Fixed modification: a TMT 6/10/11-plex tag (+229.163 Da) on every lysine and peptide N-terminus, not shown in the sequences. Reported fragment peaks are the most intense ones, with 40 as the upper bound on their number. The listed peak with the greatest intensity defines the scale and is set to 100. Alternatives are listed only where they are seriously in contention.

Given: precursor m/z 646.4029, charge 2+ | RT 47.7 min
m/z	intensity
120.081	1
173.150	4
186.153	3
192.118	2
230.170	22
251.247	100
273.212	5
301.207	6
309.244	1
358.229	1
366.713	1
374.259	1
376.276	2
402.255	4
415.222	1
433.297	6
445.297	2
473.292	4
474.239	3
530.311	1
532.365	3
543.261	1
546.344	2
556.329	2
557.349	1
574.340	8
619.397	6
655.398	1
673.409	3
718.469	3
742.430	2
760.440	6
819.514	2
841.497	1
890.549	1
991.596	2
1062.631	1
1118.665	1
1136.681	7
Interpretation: ATATVSVGK, probability 99%
Modified residues: only the fixed ones
Molecular formula: C51[13C]8H104N12[15N]2O17
Calculated mass: 1290.7913 Da
Intensity explained: 41%
Bond coverage: 8 of 8
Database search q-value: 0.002
From protein: Epiplakin (EPPK1, P58107)
Species: Homo sapiens
Observed mass: 1290.791 Da
Specificity: one end was not made by the enzyme
Fragment ions: 376.28 -> y1 | 433.30 -> y2 | 532.37 -> y3 | 619.40 -> y4 | 718.47 -> y5 | 819.51 -> y6 | 890.55 -> y7 | 991.60 -> y8 | 301.21 -> b1 | 402.26 -> b2 | 473.29 -> b3 | 574.34 -> b4 | 673.41 -> b5 | 760.44 -> b6 | 556.33 -> b4-H2O | 655.40 -> b5-H2O | 742.43 -> b6-H2O | 841.50 -> b7-H2O | 273.21 -> a1 | 374.26 -> a2 | 445.30 -> a3 | 546.34 -> a4 | 230.17 -> cleaved tag

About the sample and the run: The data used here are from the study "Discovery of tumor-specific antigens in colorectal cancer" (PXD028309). Sample species: Homo sapiens. Recorded for this sample: material: colon tissue (tumor and matched normal adjacent tissue); clinical group: colorectal cancer patient; extract: MHC class I immunoprecipitation (W6/32); tmt channels: normal adjacent tissue (126) and tumor (127N). Digest: trypsin. What were the spectra measured on? Orbitrap Exploris 480.